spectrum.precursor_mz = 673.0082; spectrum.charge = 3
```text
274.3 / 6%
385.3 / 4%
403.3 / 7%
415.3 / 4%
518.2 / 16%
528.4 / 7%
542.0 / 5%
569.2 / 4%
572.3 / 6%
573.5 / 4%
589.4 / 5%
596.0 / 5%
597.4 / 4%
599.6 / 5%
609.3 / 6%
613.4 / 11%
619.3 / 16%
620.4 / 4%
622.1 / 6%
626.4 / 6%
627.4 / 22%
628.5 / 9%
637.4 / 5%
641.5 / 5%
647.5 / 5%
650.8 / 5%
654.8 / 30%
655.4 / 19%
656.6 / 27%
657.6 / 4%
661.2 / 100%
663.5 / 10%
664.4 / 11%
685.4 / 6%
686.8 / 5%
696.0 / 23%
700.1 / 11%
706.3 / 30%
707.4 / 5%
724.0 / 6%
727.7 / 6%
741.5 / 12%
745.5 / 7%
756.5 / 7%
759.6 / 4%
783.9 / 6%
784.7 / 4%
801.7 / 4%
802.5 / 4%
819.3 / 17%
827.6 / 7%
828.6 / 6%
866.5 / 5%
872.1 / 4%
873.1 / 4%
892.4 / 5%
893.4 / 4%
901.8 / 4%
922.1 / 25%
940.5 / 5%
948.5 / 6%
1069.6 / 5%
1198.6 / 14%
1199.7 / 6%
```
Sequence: GSAQALVEALEELSTDEVR
Reliability: almost certain
Formula: C84H141N23O34 | Calculated mass: 2016.0011 Da | Mass error: +0.8 ppm | Bond coverage: 14 of 18
Marked peaks: y2+ 274.3; y3-H2O+ 385.3; y3+ 403.3; b5+ 415.3; y4+ 518.2; b6+ 528.4; y10++ 596.0; y5+ 619.3; y5+ 13C 620.4; b7+ 627.4; b7+ 13C 628.5; b13++ 656.6; y12++ 696.0; b14++ 700.1; y6+ 706.3; y6+ 13C 707.4; b15-H2O++ 741.5; y13++ 745.5; b8+ 756.5; y7+ 819.3; b9+ 827.6; b18++ 922.1; b10+ 940.5; y8+ 948.5; b11+ 1069.6; b12+ 1198.6; b12+ 13C 1199.7

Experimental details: Organisms in this study: Bathymodiolus thermophilus and Bathymodiolus azoricus. The sample: material: gill tissue. Peptides were produced with trypsin as the protease. The fragment scans are low resolution (about ±0.5 m/z).